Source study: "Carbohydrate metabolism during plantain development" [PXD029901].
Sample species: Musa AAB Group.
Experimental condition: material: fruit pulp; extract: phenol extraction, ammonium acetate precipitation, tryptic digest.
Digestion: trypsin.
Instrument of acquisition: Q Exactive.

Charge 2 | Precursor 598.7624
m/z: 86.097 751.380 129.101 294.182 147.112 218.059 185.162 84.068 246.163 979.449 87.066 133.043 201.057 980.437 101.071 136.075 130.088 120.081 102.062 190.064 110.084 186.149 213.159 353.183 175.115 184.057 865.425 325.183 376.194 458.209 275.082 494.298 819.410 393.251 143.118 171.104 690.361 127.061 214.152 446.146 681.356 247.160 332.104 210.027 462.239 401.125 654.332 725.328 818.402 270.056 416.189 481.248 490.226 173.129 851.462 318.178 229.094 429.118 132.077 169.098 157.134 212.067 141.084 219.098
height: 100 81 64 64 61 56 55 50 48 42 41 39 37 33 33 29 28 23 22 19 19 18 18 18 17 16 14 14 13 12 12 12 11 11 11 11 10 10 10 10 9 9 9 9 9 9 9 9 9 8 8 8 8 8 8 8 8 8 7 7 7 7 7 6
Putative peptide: GC[Carbamidomethyl]NNPC[Carbamidomethyl]TVFK
Probability: 99%
Not ruled out: -
Modifications: carbamidomethylation on C2 and carbamidomethylation on C6
Elemental formula: C49H77N15O16S2
Theoretical neutral mass: 1195.5114 Da
Precursor error: -1.0 ppm
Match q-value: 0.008
Peaks accounted for: imm F at 120.08, y1-H2O at 129.10, y1-NH3 at 130.09, imm C(cam) at 133.04, y1 at 147.11, a2 at 190.06, b2 at 218.06, y2 at 294.18, b3 at 332.10, y6(2+) at 376.19, y3 at 393.25, b4-NH3 at 429.12, b4 at 446.15, int(PC[Carbamidomethyl]TV) at 458.21, y4 at 494.30, y5 at 654.33, y6 at 751.38, y7 at 865.43